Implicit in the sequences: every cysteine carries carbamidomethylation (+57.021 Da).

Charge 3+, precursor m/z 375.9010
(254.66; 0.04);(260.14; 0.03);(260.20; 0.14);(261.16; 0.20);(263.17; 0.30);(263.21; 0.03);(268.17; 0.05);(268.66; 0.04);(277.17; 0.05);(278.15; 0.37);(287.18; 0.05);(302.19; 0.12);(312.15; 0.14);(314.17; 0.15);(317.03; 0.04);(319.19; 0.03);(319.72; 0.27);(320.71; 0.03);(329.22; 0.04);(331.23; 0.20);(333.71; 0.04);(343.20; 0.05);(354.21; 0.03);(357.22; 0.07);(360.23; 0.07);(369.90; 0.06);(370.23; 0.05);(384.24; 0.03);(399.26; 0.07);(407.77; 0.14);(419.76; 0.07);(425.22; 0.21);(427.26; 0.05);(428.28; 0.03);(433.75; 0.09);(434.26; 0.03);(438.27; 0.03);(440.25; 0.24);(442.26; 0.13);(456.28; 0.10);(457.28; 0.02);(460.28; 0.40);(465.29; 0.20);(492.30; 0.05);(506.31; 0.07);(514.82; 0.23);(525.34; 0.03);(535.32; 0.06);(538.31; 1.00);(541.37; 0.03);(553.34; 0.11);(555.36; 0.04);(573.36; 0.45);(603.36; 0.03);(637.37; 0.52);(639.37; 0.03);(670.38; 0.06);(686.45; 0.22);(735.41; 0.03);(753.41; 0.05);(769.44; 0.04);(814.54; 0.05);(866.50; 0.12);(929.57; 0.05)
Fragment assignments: 260.20 = y2 | 331.23 = y3 | 460.28 = y4 | 573.36 = y5 | 287.18 = y5^2 | 686.45 = y6 | 814.54 = y7 | 407.77 = y7^2 | 929.57 = y8 | 465.29 = y8^2 | 514.82 = y9^2 | 312.15 = b3 | 440.25 = b4 | 553.34 = b5 | 277.17 = b5^2 | 333.71 = b6^2 | 866.50 = b8 | 433.75 = b8^2 | 442.26 = y4-H2O | 555.36 = y5-H2O | 399.26 = y7-NH3^2 | 456.28 = y8-H2O^2 | 506.31 = y9-NH3^2 | 535.32 = b5-H2O | 268.17 = b5-H2O^2 | 369.90 = prec-H2O^3 | 370.23 = prec-NH3^3 | 314.17 = int. IEA | 343.20 = int. VDK | 427.26 = int. IIEA
Peptide call: PVDKIIEAIK
Probability: 99%
Precursor error: +0.6 ppm; Share of listed intensity explained: 49%; Bond coverage: 8 of 9; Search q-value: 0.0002; Neutral mass: 1124.681 Da

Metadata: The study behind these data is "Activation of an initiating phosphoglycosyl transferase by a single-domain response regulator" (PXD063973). In terms of species, the sample is from Myxococcus xanthus DK 1622. The study asks how the phosphorylated single-domain response regulator EpsW activates exopolysaccharide biosynthesis in Myxococcus xanthus. It compares whole-cell proteomes of an epsW deletion mutant and wild type, and uses MiniTurbo proximity labelling (mTurbo-EpsW versus an sfGFP-mTurbo control) in wild type, difE and difD difG mutant backgrounds to find EpsW interaction partners. Protease for the digest: trypsin. Instrument: Orbitrap Exploris 480 (fragmentation by HCD).